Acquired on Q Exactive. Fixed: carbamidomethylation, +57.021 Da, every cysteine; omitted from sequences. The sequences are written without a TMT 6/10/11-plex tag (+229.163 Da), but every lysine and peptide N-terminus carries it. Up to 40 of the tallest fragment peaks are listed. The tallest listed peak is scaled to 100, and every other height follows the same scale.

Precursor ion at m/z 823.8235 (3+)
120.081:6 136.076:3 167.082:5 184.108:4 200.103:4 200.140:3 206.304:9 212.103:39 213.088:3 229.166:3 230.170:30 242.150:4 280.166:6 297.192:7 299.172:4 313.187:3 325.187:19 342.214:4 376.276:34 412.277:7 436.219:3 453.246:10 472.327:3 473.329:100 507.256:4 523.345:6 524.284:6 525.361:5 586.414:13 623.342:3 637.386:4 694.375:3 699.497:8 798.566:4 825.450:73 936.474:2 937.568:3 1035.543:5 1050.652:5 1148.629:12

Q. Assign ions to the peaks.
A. int. PN-CO = 184.108 | int. AQ = 200.103 | int. PN = 212.103 | cleaved tag = 230.170 | int. IQ = 242.150 | int. QAV = 299.172 | int. IAQ = 313.187 | int. LPN = 325.187 | y1 = 376.276 | b2-H3PO4 = 412.277 | int. PNIQ = 453.246 | y2 = 473.329 | int. PNIQA = 524.284 | b3-H3PO4 = 525.361 | y3 = 586.414 | b3 = 623.342 | b4 = 694.375 | y4 = 699.497 | y5 = 798.566 | b7 = 936.474 | b8-H3PO4 = 937.568 | b8 = 1035.543 | b9-H3PO4 = 1050.652 | b9 = 1148.629

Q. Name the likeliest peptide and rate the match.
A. VT[+79.9663]IAQGGVLPNIQAVLLPK (99%)

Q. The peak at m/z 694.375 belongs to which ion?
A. You are looking at b4 at m/z 694.375, which corresponds to the first 4 residues (VTIA), charge 1+.

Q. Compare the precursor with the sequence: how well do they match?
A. Calc. m/z 823.8252, error -2.0 ppm.

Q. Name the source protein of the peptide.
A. Histone H2A type 1-A (H2AC1, Q96QV6), residues 101 to 119 (not unique: other genes encoding it, 12).

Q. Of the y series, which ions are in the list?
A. y1, y2, y3, y4 and y5.